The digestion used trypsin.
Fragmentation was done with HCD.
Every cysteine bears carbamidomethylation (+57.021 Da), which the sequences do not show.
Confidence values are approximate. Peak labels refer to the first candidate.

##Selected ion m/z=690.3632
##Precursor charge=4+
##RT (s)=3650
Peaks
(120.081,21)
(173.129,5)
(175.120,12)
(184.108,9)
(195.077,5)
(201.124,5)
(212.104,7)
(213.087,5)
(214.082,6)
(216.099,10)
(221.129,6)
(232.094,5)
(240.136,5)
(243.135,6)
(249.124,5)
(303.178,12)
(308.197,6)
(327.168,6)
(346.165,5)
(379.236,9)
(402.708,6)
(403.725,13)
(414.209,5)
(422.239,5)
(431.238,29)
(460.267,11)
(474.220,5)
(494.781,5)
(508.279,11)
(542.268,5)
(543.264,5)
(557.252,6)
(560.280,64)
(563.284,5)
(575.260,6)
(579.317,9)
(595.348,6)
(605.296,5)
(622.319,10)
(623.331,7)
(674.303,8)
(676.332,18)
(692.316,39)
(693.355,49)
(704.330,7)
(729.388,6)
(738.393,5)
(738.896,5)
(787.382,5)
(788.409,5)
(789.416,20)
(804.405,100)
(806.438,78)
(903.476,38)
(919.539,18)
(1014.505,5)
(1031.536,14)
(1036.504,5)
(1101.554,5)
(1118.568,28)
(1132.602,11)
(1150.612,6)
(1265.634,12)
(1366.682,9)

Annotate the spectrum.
{"175.12": "y1", "303.18": "y2", "431.24": "y3", "560.28": "y4", "346.17": "y5^2", "804.41": "y6", "402.71": "y6^2", "903.48": "y7", "1031.54": "y8", "1118.57": "y9", "1265.63": "y10", "1366.68": "y11", "212.10": "b2", "422.24": "b4", "622.32": "b6", "693.36": "b7", "806.44": "b8", "1150.61": "b12", "414.21": "y3-NH3", "542.27": "y4-H2O", "674.30": "y5-NH3", "787.38": "y6-NH3", "1014.51": "y8-NH3", "195.08": "b2-NH3", "605.30": "b6-NH3", "676.33": "b7-NH3", "789.42": "b8-NH3", "1132.60": "b12-H2O", "184.11": "a2", "173.13": "int. LS-CO", "201.12": "int. LS", "214.08": "int. SGS-H2O", "216.10": "int. SQ", "221.13": "int. TF-CO", "232.09": "int. SGS", "243.14": "int. LE", "249.12": "int. TF", "308.20": "int. PPL", "379.24": "int. PPLA", "508.28": "int. PPLAE", "579.32": "int. PPLAEA", "595.35": "int. PLAEAL", "120.08": "imm. F"}

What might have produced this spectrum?
NPPLAEALLSGSLETFSQVLMEQQR
Confidence: 0.99

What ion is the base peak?
The peak at m/z 804.405 belongs to y6, i.e. the last 6 residues (LMEQQR), charge 1+.